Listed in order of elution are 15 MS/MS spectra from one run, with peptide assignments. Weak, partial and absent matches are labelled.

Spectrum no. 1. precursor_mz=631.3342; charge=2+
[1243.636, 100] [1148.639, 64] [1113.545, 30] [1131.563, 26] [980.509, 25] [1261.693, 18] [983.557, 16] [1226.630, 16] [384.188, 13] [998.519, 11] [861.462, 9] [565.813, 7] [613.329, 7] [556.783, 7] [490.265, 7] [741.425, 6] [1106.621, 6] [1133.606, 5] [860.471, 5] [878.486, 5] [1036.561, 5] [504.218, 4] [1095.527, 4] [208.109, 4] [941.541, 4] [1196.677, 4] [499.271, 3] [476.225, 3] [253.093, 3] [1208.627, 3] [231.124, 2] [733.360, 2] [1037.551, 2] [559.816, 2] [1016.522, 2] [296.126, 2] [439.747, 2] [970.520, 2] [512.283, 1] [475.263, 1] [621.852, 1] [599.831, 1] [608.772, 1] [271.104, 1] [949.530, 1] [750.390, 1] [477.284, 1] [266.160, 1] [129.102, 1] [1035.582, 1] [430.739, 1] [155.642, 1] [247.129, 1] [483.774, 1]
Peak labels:
247.129	y2
512.283	y4
613.329	y5
741.425	y6
949.530	y8
475.263	y8^2
1036.561	y9
1133.606	y10
384.188	b4
750.390	b7
878.486	b8
439.747	b8^2
208.109	b2-18
296.126	b3-17
504.218	b5-17
733.360	b7-17
860.471	b8-18
861.462	b8-17
430.739	b8-18^2
998.519	b9-17
499.271	b9-18^2
1113.545	b10-17
556.783	b10-18^2
Hits:
- QPSAHKTKHDL [confident]
Modifications: none; Bonds covered: 9 of 10; Protein match: Cleavage and polyadenylation specificity factor subunit 2 (CPSF2, Q9P2I0); Measured neutral mass: 1260.654 Da

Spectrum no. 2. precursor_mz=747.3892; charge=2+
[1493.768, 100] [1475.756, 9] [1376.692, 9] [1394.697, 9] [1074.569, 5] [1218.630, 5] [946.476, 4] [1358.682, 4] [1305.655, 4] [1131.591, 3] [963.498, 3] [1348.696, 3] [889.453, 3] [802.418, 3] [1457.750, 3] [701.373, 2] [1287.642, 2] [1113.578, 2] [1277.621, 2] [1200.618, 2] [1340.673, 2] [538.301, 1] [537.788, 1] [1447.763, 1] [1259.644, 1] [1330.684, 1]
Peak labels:
1394.697	y14
701.373	b6
802.418	b7
889.453	b8
946.476	b9
1074.569	b10
537.788	b10^2
1131.591	b11
1218.630	b12
1305.655	b13
1376.692	b14
1113.578	b11-18
1200.618	b12-18
1287.642	b13-18
1358.682	b14-18
1348.696	a14
1493.768	prec
Hits:
- VPRGQYTSGKGSSAV [confident]
Modifications: none; Bonds covered: 10 of 14; Protein match: DNA replication licensing factor MCM4 (MCM4, P33991); Measured neutral mass: 1492.764 Da

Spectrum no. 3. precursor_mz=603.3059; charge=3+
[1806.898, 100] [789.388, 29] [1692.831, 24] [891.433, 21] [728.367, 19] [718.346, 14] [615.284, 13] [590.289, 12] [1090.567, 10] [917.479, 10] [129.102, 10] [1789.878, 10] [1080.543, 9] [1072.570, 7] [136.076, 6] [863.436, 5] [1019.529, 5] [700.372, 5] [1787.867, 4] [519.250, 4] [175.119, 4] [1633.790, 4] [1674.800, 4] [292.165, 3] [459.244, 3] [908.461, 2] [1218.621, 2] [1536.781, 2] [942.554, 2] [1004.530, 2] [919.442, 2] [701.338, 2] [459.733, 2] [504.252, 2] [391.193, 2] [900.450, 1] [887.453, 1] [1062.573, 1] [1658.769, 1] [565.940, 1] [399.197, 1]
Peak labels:
175.119	y1
391.193	y3
519.250	y4
590.289	y5
718.346	y6
789.388	y7
917.479	y8
459.244	y8^2
1080.543	y9
1536.781	y13
615.284	b5
728.367	b6
891.433	b7
1019.529	b8
1090.567	b9
1218.621	b10
1633.790	b14
900.450	y8-17
700.372	a6
863.436	a7
1062.573	a9
292.165	int. YK
399.197	int. AQAQ
136.076	imm Y
Hits:
- DRNTQIYKAQAQTDR [confident]
Modifications: none; Bonds covered: 10 of 14; Protein match: HLA class I histocompatibility antigen, B alpha chain (HLA-B, P01889); Measured neutral mass: 1806.896 Da

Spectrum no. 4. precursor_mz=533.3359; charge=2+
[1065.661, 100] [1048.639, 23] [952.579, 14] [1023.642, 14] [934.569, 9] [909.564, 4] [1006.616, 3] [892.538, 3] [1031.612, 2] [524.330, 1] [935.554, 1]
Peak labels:
909.564	y8
934.569	b8
892.538	y8-17
524.330	prec-18^2
1065.661	prec
Hits:
- RPRSALPRL [fairly confident]
Modifications: none; Bonds covered: 2 of 8; Protein match: Frizzled-2 (FZD2, Q14332); Measured neutral mass: 1064.657 Da

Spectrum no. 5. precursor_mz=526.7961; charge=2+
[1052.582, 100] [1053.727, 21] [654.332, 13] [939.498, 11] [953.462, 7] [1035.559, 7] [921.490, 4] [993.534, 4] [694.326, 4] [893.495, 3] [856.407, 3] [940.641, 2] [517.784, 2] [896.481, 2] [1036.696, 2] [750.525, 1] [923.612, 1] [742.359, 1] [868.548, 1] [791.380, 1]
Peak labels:
896.481	y8
654.332	b5
921.490	b8
694.326	b6-17
791.380	b7-17
893.495	a8
517.784	prec-18^2
1052.582	prec
Hits:
- RPREDGPLL [fairly confident]
Modifications: none; Bonds covered: 3 of 8; Protein match: tRNA (guanosine(18)-2'-O)-methyltransferase TARBP1 (TARBP1, Q13395); Measured neutral mass: 1051.578 Da

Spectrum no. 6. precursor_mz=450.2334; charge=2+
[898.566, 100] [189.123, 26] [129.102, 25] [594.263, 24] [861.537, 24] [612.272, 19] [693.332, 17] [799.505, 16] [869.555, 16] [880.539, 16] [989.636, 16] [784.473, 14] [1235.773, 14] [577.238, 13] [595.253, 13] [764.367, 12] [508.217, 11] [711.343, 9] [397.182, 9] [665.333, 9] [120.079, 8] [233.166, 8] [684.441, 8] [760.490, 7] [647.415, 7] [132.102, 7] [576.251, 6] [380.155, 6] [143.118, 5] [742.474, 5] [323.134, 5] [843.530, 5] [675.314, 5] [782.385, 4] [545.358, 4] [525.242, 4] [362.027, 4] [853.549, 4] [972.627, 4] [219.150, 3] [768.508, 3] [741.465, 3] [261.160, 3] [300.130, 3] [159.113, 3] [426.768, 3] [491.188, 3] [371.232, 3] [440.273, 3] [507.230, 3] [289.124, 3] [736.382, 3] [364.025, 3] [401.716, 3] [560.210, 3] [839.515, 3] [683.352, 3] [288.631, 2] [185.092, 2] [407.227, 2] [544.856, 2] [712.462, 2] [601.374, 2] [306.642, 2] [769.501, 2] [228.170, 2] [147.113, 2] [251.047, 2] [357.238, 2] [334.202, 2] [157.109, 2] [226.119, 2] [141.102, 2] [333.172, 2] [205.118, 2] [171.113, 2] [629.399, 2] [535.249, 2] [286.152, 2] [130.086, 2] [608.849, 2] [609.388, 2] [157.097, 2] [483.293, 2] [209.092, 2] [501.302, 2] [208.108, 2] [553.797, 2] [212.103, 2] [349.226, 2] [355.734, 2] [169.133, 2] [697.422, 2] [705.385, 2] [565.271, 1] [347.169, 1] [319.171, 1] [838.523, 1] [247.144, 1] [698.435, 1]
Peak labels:
189.123	y2
226.119	b2
397.182	b4
525.242	b5
612.272	b6
711.343	b7
782.385	b8
171.113	y2-18
208.108	b2-18
209.092	b2-17
323.134	b3-17
380.155	b4-17
507.230	b5-18
508.217	b5-17
594.263	b6-18
595.253	b6-17
693.332	b7-18
764.367	b8-18
683.352	a7
300.130	int. NGQ
Hits:
- QPNGQSVAV [confident]
Modifications: none; Bonds covered: 6 of 8; Protein match: Transcription factor E2F8 (E2F8, A0AVK6); Measured neutral mass: 898.452 Da

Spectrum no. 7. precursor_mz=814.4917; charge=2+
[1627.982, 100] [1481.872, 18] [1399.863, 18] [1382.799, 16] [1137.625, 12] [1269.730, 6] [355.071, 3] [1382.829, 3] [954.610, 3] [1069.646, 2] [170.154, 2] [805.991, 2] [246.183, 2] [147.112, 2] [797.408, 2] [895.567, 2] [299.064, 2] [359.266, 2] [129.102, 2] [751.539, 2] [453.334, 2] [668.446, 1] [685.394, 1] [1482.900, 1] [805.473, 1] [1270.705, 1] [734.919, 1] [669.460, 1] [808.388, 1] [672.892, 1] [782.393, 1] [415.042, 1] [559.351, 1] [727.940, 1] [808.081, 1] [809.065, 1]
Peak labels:
147.112	y1
246.183	y2
359.266	y3
559.351	y5
1399.863	y12
954.610	b8
1069.646	b9
1269.730	b11
1382.799	b12
1481.872	b13
129.102	y1-18
1382.829	y12-17
805.473	prec-18^2
805.991	prec-17^2
1627.982	prec
Hits:
- IDKKISRLDAELVK [fairly confident]
Modifications: none; Bonds covered: 6 of 13; Protein match: Charged multivesicular body protein 5 (CHMP5, Q9NZZ3); Measured neutral mass: 1626.969 Da

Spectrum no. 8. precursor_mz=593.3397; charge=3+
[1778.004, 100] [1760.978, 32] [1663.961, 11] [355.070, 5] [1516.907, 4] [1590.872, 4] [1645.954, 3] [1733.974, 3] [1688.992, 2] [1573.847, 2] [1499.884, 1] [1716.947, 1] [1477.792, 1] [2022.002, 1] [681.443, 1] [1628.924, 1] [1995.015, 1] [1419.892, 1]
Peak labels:
681.443	b6
1516.907	b13
1645.954	b14
1477.792	y12-17
1590.872	y13-17
1499.884	b13-17
1628.924	b14-17
1778.004	prec
Hits:
- AVLRIQPLRTPRDEN [tentative]
Measured neutral mass: 1776.997 Da

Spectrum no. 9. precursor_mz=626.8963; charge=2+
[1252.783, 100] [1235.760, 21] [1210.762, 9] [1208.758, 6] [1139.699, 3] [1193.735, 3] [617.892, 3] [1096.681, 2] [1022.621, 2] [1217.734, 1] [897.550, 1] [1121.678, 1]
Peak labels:
1096.681	y9
1022.621	b8
1121.678	b9
617.892	prec-18^2
1252.783	prec
Hits:
- RPRRTILEVL [fairly confident]
Modifications: none; Bonds covered: 3 of 9; Protein match: NADPH-dependent diflavin oxidoreductase 1 (NDOR1, Q9UHB4); Measured neutral mass: 1251.778 Da

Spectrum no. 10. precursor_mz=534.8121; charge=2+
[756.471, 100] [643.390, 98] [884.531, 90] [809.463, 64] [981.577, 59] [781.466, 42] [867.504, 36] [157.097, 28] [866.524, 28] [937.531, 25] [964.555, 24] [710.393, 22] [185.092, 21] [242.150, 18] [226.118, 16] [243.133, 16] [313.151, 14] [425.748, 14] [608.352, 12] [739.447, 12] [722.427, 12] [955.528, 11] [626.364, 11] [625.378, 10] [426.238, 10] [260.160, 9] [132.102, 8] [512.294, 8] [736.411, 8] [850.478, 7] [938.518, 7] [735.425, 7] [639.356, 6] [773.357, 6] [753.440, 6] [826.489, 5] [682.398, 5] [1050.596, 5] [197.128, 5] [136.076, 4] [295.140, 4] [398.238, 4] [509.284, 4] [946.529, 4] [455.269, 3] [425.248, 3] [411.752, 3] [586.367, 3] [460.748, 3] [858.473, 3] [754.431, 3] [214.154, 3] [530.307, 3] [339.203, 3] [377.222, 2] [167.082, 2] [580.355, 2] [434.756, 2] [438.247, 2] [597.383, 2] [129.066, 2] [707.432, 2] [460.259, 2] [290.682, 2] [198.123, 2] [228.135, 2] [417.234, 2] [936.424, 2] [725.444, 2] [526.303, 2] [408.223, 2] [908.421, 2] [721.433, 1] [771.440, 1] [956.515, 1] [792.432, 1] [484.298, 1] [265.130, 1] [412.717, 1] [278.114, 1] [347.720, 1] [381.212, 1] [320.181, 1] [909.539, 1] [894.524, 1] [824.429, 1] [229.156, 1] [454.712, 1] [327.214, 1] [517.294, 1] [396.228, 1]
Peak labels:
132.102	y1
260.160	y2
586.367	y5
643.390	y6
756.471	y7
884.531	y8
981.577	y9
185.092	b2
313.151	b3
426.238	b4
639.356	b6
320.181	b6^2
710.393	b7
809.463	b8
242.150	y2-18
243.133	y2-17
626.364	y6-17
739.447	y7-17
867.504	y8-17
964.555	y9-17
167.082	b2-18
295.140	b3-18
408.223	b4-18
792.432	b8-17
396.228	b8-18^2
460.259	b9-18^2
460.748	b9-17^2
157.097	a2
398.238	a4
682.398	a7
781.466	a8
526.303	prec-17^2
198.123	int. PQ-28
226.118	int. PQ
228.135	int. VQ
327.214	int. LGR
339.203	int. PQL
455.269	int. QLGR
Hits:
- SPQLGRAVQL [confident]
Modifications: none; Bonds covered: 9 of 9; Protein match: Mitochondrial cardiolipin hydrolase (PLD6, Q8N2A8); Measured neutral mass: 1067.610 Da

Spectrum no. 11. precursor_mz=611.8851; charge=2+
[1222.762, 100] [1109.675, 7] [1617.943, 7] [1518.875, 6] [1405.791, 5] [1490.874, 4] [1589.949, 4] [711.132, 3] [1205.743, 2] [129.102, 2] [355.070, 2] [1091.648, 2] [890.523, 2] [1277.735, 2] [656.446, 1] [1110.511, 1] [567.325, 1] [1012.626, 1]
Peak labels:
656.446	y6
1012.626	y9
1109.675	y10
567.325	b5
890.523	b8-17
1222.762	prec
Hits:
- LPRAEARLLAL [fairly confident]
Modifications: none; Bonds covered: 3 of 10; Protein match: Protein PML (PML, P29590); Measured neutral mass: 1221.756 Da

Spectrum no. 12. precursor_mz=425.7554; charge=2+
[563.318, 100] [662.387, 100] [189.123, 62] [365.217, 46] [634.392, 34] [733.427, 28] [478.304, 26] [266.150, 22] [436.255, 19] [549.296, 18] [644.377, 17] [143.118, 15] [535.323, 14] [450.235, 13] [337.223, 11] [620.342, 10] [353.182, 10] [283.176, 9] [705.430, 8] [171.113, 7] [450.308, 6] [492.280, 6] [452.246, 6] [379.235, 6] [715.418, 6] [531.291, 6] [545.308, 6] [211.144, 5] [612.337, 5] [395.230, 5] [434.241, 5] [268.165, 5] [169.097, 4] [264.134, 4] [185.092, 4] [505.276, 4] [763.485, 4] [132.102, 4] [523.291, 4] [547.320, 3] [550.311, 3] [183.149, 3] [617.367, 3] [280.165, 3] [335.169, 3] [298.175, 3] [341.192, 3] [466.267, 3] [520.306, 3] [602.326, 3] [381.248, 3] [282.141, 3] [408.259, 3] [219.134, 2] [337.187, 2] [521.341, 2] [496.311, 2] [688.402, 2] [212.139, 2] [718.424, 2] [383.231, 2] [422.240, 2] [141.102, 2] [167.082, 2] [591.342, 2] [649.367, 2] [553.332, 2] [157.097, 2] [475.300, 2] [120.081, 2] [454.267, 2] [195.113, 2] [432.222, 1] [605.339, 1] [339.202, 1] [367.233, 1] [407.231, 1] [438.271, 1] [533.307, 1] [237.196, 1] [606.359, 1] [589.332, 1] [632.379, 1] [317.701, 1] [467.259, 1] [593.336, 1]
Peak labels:
189.123	y2
553.332	y6
211.144	b2
298.175	b3
395.230	b4
492.280	b5
563.318	b6
662.387	b7
733.427	b8
171.113	y2-18
280.165	b3-18
545.308	b6-18
644.377	b7-18
715.418	b8-18
183.149	a2
367.233	a4
535.323	a6
634.392	a7
705.430	a8
141.102	int. PA-28
157.097	int. PS-28
167.082	int. PS-18
169.097	int. PA
185.092	int. PS
195.113	int. PP
266.150	int. PPA
268.165	int. PAV
339.202	int. PAVA
353.182	int. SPPA
365.217	int. PPAV
436.255	int. PPAVA
450.235	int. PSPPA
Hits:
- LPSPPAVAV [fairly confident]
Modifications: none; Bonds covered: 7 of 8; Protein match: Uncharacterized protein C15orf39 (C15orf39, Q6ZRI6); Measured neutral mass: 849.496 Da

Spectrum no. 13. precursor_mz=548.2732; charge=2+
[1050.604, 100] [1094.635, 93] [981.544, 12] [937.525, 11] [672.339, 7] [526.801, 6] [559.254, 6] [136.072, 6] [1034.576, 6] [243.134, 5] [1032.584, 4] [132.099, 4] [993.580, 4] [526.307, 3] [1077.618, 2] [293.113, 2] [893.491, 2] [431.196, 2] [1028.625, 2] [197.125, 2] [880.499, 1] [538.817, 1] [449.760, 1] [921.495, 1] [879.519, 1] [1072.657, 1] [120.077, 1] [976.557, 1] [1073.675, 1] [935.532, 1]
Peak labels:
431.196	b4
559.254	b5
672.339	b6
243.134	y2-18
Hits:
- SPM[Oxidation]VQIYEL [fairly confident]
Modifications: oxidation on M3; Bonds covered: 3 of 8; Protein match: 5'-AMP-activated protein kinase subunit gamma-2 (PRKAG2, Q9UGJ0); Measured neutral mass: 1094.532 Da

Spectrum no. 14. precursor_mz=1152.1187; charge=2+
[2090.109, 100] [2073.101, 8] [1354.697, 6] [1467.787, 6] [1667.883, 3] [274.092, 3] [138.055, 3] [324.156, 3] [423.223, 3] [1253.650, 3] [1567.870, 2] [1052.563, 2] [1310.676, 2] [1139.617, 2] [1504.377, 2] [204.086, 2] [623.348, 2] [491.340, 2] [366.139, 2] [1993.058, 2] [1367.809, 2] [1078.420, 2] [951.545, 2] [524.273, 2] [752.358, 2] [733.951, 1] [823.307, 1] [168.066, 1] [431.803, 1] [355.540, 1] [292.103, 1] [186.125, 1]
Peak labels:
1052.563	y9
1139.617	y10
1253.650	y11
1354.697	y12
1467.787	y13
1667.883	y15
1993.058	y18
2090.109	y19
2073.101	y19-17
186.125	a2
324.156	int. PPE
423.223	int. VPPE
524.273	int. PPEVT
Hits:
- NVPPEVTVLTNSPVELREPNV [fairly confident]
Modifications: none; Bonds covered: 8 of 20; Protein match: HLA class II histocompatibility antigen, DR alpha chain (HLA-DRA, P01903); Measured neutral mass: 2302.223 Da

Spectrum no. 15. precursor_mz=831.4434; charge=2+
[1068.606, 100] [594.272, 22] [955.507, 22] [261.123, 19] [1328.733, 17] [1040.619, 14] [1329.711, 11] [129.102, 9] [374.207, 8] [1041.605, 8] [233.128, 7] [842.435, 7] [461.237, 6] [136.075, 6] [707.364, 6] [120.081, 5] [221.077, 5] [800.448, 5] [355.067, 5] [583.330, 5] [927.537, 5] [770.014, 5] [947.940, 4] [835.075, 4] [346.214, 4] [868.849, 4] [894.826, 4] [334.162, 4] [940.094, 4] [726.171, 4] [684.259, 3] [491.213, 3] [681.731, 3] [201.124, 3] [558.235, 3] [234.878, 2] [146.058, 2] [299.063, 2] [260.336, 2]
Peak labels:
221.077	y2
334.162	y3
594.272	y5
707.364	y6
842.435	b7
955.507	b8
1068.606	b9
583.330	b10^2
1328.733	b11
201.124	int. IS
233.128	int. PY-28
261.123	int. PY
374.207	int. LPY
461.237	int. PYIS
136.075	imm Y
Hits:
- SEEIRNLILPYISD [fairly confident]
Modifications: none; Bonds covered: 6 of 13; Protein match: Phosphatidylinositol 4-kinase type 2-beta (PI4K2B, Q8TCG2); Measured neutral mass: 1660.872 Da

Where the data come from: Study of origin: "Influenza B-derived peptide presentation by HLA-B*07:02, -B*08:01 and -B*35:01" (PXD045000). organism=Homo sapiens. Sample details: strain: C1R.B*07:02; material: B-lymphoblastoid cells; genotype: transfected with HLA-B*07:02; treatment: uninfected; extract: HLA class I peptides immunopurified with W6/32 antibody; fraction: pool 6. No protease was added before measurement. Analysis was carried out on Q Exactive.